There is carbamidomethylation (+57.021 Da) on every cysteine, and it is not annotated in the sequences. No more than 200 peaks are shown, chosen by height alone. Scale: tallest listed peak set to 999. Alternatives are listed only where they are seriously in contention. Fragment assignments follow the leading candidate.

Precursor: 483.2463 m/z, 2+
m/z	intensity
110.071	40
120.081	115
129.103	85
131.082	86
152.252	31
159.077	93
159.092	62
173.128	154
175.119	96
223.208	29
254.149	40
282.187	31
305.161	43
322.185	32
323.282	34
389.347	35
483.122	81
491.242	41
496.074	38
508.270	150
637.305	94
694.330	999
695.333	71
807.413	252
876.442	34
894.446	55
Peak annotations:
- y1, 175.119
- y2, 322.185
- y3, 508.270
- y4, 637.305
- y5, 694.330
- y6, 807.413
- y7, 894.446
- b2, 159.077
- y2-NH3, 305.161
- y3-NH3, 491.242
- y7-H2O, 876.442
- b3-H2O, 254.149
- a2, 131.082
- imm. F, 120.081
- imm. W, 159.092
- y5 M+1, 695.333
ID: ASIGEWFR 99%
Mass error: +1.4 ppm; Share of listed intensity explained: 80%; Backbone bonds with an ion: 7 of 7; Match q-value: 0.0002; Taxon: Saccharomyces cerevisiae

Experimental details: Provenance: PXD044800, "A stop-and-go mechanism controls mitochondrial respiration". The sample material stems from Saccharomyces cerevisiae. Sample details: material: mitochondria. The peptides result from digestion with trypsin. Instrument | Orbitrap Exploris 480.